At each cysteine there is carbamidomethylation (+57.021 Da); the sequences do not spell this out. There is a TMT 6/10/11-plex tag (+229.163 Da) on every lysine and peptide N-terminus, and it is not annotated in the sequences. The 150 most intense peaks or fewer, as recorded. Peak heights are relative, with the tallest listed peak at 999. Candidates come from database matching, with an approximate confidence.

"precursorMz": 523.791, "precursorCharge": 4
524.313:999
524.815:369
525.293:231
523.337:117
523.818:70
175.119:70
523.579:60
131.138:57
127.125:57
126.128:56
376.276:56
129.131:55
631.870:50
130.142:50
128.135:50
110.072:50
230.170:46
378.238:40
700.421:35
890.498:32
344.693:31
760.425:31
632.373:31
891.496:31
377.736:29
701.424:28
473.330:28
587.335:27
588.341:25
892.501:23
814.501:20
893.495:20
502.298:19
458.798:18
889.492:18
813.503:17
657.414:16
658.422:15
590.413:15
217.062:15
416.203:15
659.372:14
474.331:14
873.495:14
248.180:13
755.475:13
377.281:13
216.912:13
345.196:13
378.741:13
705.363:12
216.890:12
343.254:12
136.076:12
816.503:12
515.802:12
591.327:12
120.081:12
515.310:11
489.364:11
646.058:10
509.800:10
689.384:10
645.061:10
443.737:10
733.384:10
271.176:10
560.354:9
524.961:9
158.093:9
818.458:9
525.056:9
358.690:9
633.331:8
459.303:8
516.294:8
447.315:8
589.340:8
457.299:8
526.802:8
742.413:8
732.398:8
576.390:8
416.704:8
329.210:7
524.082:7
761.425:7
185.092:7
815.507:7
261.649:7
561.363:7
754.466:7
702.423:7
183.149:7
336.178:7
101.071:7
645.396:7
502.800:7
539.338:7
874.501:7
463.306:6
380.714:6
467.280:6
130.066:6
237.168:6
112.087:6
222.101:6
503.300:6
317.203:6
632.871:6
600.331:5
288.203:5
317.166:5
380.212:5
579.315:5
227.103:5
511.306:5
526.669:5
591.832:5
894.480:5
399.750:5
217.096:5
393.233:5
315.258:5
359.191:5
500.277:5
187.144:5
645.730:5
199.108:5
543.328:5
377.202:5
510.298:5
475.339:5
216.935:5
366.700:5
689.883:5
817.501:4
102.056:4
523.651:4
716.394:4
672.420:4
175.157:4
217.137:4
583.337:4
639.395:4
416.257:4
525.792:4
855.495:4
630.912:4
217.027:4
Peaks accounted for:
y1+ +K	376.276
y2+ +L	489.364
y3+ +T	590.413
y5+ +PE	816.503
b1+ +M[Oxidation]	377.202
b3+ +QQ	633.331
b4+ +V	732.398
y5-H2O++	399.750
imm(Q)	101.071
imm(E)	102.056
whole tag	230.170
reporter	126.128
reporter	127.125
reporter	128.135
reporter	129.131
reporter	130.142
reporter	131.138
y1+ M+1	377.281
y5+ M+1	817.501
Putative peptide: M[Oxidation]QQVESSLQPETLK (90%)
Modifications: oxidation on M1
Calculated mass: 2091.1288 Da
Matched intensity: 14%
Cleavages seen: 7 of 13
Observed mass: 2091.135 Da
Order not shown by the fragments: E5-Q9, P10-E11

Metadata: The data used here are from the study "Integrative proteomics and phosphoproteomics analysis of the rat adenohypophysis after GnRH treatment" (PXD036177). This one is from Rattus norvegicus. The sample: material: adenohypophysis; multiplexed conditions: negative control and GnRH (gonadorelin) treated. Proteins were digested with trypsin. These are HCD spectra acquired on Q Exactive HF.